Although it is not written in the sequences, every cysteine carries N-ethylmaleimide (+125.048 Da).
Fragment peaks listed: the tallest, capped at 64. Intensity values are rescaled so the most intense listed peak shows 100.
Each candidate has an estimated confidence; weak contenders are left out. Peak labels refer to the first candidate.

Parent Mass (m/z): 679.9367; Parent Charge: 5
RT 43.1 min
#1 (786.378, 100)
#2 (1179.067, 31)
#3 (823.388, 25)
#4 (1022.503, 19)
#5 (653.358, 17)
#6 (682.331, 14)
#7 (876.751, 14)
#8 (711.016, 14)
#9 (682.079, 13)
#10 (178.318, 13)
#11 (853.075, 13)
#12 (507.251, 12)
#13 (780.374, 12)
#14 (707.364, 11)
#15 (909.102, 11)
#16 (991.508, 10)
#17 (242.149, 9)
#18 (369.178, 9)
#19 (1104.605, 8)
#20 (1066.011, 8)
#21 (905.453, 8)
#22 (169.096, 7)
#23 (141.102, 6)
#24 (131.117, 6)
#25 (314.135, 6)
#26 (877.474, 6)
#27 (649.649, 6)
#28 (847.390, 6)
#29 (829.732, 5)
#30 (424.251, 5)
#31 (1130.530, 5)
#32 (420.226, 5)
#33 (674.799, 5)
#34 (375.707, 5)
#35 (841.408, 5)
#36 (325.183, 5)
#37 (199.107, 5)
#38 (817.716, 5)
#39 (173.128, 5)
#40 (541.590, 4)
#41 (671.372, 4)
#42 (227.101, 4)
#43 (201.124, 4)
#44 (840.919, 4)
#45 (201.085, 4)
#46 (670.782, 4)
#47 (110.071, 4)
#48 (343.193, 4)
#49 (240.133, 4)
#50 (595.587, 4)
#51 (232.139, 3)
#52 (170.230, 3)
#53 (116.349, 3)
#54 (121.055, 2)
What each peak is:
232.139 → y2
420.226 → y4
507.251 → y5
707.364 → y7
877.474 → y9
991.508 → y10
1104.605 → y11
840.919 → y16++
905.453 → y17++
649.649 → y18+++
1022.503 → y19++
1066.011 → y20++
711.016 → y20+++
1130.530 → y21++
1179.067 → y22++
786.378 → y22+++
853.075 → y24+++
876.751 → y25+++
909.102 → y26+++
242.149 → b2
343.193 → b3
671.372 → b7
325.183 → b3-H2O
424.251 → b4-H2O
653.358 → b7-H2O
141.102 → internal PA-CO
169.096 → internal PA
173.128 → internal TV-CO
199.107 → internal EP-CO
201.085 → internal AE
201.124 → internal TV
227.101 → internal EP
240.133 → internal PAA
314.135 → internal PES
369.178 → internal PAAE
110.071 → H immonium
Potential peptides:
* LQTVAASPAAEPESPHEQSHSHLNGLSISTSGR: firm
Mods: none; Theoretical neutral mass: 3394.6502 Da; Error: -0.9 ppm; Intensity explained: 75%; Backbone bonds with an ion: 19 of 32; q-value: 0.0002; Residues the ladder does not order: L1-Q2, V4-S7, A10-E11, Q18-H22, G25-L26, S27-I28, T30-S31, G32-R33

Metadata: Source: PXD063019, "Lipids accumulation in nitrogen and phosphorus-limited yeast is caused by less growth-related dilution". Species in the dataset: Yarrowia lipolytica and Rhodotorula toruloides. Conditions of this sample: strain: IFO0880; material: cells; method: label-free data-dependent acquisition, Orbitrap Fusion Lumos. The protease here was trypsin. How were the ions fragmented? By HCD.